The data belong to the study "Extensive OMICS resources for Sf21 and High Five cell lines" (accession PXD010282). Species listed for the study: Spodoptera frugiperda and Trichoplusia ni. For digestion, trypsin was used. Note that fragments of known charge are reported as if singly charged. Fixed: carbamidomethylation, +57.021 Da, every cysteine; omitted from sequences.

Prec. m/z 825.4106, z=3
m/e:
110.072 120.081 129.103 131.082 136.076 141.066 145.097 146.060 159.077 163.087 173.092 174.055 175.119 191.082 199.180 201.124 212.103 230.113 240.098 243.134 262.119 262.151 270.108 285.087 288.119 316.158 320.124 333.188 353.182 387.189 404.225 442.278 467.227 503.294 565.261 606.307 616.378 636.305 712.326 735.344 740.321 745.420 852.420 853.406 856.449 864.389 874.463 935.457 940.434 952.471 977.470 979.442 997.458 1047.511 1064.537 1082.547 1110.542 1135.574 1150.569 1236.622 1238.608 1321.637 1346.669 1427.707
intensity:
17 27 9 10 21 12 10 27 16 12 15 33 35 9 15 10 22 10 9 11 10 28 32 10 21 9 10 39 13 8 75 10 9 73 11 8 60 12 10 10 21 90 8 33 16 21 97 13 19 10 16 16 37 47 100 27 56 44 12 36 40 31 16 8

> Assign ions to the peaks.
| m/z | ion |
|---|---|
| 175.119 | y1 |
| 262.151 | y2 |
| 333.188 | y3 |
| 404.225 | y4 |
| 503.294 | y5 |
| 616.378 | y6 |
| 745.420 | y7 |
| 874.463 | y8 |
| 1064.537 | y9 |
| 1135.574 | y10 |
| 1236.622 | y11 |
| 159.077 | b2 |
| 288.119 | b3 |
| 387.189 | b4 |
| 740.321 | b7 |
| 853.406 | b8 |
| 940.434 | b9 |
| 997.458 | b10 |
| 1110.542 | b11 |
| 1238.608 | b12 |
| 316.158 | y3-NH3 |
| 856.449 | y8-H2O |
| 1047.511 | y9-NH3 |
| 1346.669 | y12-H2O |
| 141.066 | b2-H2O |
| 270.108 | b3-H2O |
| 979.442 | b10-H2O |
| 1321.637 | b13-H2O |
| 977.470 | b18-H2O(2+) |
| 131.082 | a2 |
| 712.326 | a7 |
| 1082.547 | a11 |
| 145.097 | TA-CO internal |
| 173.092 | TA internal |
| 201.124 | LS internal |
| 212.103 | QT-H2O internal |
| 230.113 | QT internal |
| 243.134 | EL internal |
| 262.119 | AW[+3.9949] internal |
| 320.124 | W[+3.9949]E internal |
| 467.227 | SEHL internal |
| 110.072 | immonium H |

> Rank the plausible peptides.
1. ASEVSEHLSGLQTAW[+3.9949]EELVAASR | 90%

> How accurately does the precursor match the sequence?
Compared with the calculated m/z (825.4101), the error amounts to +0.6 ppm.